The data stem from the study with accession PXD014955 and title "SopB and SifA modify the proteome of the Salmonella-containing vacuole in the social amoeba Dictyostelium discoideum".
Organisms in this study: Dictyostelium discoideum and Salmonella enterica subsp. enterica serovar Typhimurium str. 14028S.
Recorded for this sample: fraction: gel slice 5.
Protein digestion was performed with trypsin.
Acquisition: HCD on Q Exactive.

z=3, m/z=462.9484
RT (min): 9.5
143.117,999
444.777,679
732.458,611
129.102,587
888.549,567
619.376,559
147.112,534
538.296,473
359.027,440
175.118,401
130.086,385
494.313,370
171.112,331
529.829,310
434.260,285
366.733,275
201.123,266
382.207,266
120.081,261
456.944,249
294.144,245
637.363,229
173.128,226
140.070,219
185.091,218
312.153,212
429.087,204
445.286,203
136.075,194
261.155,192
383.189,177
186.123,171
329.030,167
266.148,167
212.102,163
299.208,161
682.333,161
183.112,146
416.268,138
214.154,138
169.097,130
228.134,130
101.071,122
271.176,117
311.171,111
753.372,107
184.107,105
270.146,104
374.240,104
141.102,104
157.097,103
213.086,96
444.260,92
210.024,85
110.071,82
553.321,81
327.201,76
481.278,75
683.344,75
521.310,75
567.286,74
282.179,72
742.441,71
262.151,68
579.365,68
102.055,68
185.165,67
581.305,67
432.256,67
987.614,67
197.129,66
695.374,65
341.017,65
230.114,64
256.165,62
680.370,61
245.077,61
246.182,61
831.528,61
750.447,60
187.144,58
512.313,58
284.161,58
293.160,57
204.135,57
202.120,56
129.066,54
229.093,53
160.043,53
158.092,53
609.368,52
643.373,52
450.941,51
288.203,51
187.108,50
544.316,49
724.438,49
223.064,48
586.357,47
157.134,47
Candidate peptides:
  QTVAVGVIK(cam)STVK: 0.90
Modifications: carbamidomethylation on K9
Molecular formula: C61H111N17O19
Precursor mass error: -0.6 ppm
Share of listed intensity explained: 62%
Backbone bonds with an ion: 10 of 12
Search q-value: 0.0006
Protein match: Elongation factor 1-alpha (eef1a1, P0CT31)
Protein positions: 422-434
Fragment ions: 147.112 = y1 +K, 246.182 = y2 +V, 434.260 = y4 +ST, 619.376 = y5 +K(cam), 732.458 = y6 +I, 366.733 = y6++, 831.528 = y7 +V, 416.268 = y7++, 888.549 = y8 +G, 444.777 = y8++, 987.614 = y9 +V, 494.313 = y9++, 529.829 = y10++ +A, 579.365 = y11++ +V, 230.114 = b2 +QT, 129.102 = y1-H2O, 130.086 = y1-NH3, 212.102 = b2-H2O, 213.086 = b2-NH3, 311.171 = b3-H2O, 312.153 = b3-NH3, 382.207 = b4-H2O, 383.189 = b4-NH3, 481.278 = b5-H2O, 538.296 = b6-H2O, 637.363 = b7-H2O, 750.447 = b8-H2O, 101.071 = a1, 202.120 = a2, 456.944 = precursor-H2O+++, 143.117 = int(VA-CO), 157.097 = int(VG), 171.112 = int(VA), 173.128 = int(TV-CO), 183.112 = int(TV-H2O), 201.123 = int(TV), 228.134 = int(AVG), 256.165 = int(VGV), 299.208 = int(IK(cam)), 327.201 = int(VAVG)